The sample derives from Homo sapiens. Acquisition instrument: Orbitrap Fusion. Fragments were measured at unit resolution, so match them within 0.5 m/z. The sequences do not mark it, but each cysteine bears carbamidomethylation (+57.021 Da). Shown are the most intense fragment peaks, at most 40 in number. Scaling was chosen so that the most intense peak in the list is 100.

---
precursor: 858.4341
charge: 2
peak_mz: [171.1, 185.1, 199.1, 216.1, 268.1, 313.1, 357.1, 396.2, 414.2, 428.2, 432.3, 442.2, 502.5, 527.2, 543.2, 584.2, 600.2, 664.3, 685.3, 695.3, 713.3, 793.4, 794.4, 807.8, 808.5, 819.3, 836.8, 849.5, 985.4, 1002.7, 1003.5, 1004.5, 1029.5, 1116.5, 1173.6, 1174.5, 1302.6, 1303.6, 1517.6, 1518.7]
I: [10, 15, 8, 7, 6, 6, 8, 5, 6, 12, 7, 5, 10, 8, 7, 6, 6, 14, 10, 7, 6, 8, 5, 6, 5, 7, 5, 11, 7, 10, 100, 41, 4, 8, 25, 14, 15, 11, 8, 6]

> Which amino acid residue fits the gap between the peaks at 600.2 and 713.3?
That is a gap of 113.1, so it matches leucine or isoleucine (L/I) (residue mass 113.1).

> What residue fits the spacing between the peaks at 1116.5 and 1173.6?
The interval measures 57.1 and matches glycine (G), residue mass 57.0.

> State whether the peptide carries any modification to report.
Yes, report a heavy SILAC label on R16.

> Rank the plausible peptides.
TPSQEGLPLEHVAGDR[Label:13C(6)15N(4)] 0.99

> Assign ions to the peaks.
171.1 (a2) | 185.1 (y1) | 199.1 (b2) | 268.1 (b3-18) | 357.1 (y3) | 396.2 (b4-18) | 414.2 (b4) | 428.2 (y4) | 502.5 (y9(2+)) | 527.2 (y5) | 543.2 (b5) | 600.2 (b6) | 664.3 (y6) | 685.3 (a7) | 695.3 (b7-18) | 713.3 (b7) | 807.8 (y15(2+)) | 849.5 (prec-18(2+)) | 985.4 (y9-18) | 1003.5 (y9) | 1004.5 (y9+i) | 1116.5 (y10) | 1173.6 (y11) | 1174.5 (y11+i) | 1302.6 (y12) | 1303.6 (y12+i) | 1517.6 (y14) | 1518.7 (y14+i)

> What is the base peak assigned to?
Assignment for m/z 1003.5: y9, i.e. the last 9 residues (PLEHVAGDR), charge 1+.

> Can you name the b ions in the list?
b2, b4, b5, b6 and b7.